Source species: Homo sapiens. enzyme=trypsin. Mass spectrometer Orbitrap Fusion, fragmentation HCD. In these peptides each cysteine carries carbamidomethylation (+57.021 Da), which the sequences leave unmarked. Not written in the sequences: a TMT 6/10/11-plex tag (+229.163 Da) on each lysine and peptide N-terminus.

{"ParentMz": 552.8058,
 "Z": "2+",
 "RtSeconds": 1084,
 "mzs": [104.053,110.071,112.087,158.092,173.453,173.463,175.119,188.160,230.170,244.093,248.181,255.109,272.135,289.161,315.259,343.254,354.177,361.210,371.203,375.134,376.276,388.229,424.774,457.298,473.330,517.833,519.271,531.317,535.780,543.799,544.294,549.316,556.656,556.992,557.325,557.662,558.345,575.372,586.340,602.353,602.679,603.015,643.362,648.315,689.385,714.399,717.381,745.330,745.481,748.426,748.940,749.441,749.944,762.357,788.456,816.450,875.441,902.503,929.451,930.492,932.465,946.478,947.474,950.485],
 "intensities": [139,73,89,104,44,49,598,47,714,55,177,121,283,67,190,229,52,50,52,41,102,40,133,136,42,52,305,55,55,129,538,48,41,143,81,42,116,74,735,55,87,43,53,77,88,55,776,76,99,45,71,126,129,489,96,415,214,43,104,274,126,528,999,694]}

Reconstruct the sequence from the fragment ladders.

Precursor at m/z 552.8058 and 2+, hence neutral mass 1103.597 Da.

y series read C-terminus first; origin at water plus a proton (19.018):
y1 175.119: +156.101 = R
y2 289.161: +114.042 = N
y3 388.229: +99.068 = V
y4 519.271: +131.042 = M
y5 648.315: +129.044 = E
y6 762.357: +114.042 = N
What is left from the last y ion to MH+: 342.25 = L/I with the terminal +229.16

b ladder, starting at 1.007 for a proton, read from the N-terminus:
b1 343.254: +342.247 = L/I with the terminal +229.16
b2 457.298: +114.044 = N
b3 586.340: +129.042 = E
b4 717.381: +131.041 = M
b5 816.450: +99.069 = V
b6 930.492: +114.042 = N
From the final b ion to the whole peptide (MH+ minus water): 156.10 = R

Match = INEMVNR, mass (calc.) = 1103.596 Da. The masses do not tell L from I, so that choice is not read from the ladders.

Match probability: 99%
Assignments: 717.38 b4, 586.34 b3, 230.17 whole tag, 175.12 y1, 544.29 precursor-NH3 2+, 762.36 y6, 816.45 b5, 519.27 y4, 272.14 y2-NH3, 930.49 b6, 343.25 b1, 315.26 a1, 104.05 M immonium, 457.30 b2, 543.80 precursor-H2O 2+, 558.35 a3, 158.09 y1-NH3, 788.46 a5, 112.09 R-NH3 immonium, 689.39 a4, 648.32 y5, 745.33 y6-NH3, 289.16 y2, 244.09 int(NE), 371.20 y3-NH3, 902.50 a6, 375.13 int(NEM), 388.23 y3